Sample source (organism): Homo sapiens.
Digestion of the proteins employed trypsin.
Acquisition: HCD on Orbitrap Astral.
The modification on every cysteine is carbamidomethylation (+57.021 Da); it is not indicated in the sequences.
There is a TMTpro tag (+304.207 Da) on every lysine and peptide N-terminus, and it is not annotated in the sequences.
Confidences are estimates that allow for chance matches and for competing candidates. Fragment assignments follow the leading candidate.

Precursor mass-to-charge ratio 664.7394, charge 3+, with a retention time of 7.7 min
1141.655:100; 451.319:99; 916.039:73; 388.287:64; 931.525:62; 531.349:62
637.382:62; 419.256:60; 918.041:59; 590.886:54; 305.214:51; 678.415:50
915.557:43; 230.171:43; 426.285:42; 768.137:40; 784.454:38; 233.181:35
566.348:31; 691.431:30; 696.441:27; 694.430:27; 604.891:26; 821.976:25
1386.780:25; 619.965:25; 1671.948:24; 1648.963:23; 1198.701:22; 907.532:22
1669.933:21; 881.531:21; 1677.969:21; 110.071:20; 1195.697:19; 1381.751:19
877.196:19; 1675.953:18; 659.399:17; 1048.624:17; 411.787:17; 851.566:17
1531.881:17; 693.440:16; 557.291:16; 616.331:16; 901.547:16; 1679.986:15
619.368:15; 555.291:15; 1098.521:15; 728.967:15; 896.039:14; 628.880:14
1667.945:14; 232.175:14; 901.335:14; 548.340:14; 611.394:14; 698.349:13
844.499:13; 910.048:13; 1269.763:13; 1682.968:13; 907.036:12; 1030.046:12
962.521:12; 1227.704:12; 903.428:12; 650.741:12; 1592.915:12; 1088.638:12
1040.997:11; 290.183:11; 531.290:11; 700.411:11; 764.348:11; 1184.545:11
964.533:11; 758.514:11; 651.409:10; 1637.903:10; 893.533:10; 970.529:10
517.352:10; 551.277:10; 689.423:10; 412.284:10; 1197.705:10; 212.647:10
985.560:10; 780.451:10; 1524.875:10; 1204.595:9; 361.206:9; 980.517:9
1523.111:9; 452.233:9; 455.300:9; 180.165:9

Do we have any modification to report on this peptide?
No, nothing to report.

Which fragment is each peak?
1141.655 (y7), 451.319 (y1), 931.525 (y5), 531.349 (b4++), 637.382 (y3), 419.256 (b1), 305.214 (cleaved tag), 678.415 (b6++), 426.285 (b2++), 784.454 (y4), 566.348 (y2), 604.891 (b5++), 851.566 (b2), 619.368 (y3-H2O), 548.340 (y2-H2O), 1524.875 (b8-NH3)

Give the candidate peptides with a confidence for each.
NKPLFFADK
Posterior probability: 0.99

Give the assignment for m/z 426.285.
Ion b2++ is the peak at m/z 426.285: the first 2 residues (NK), charge 2+.

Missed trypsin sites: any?
No missed cleavages.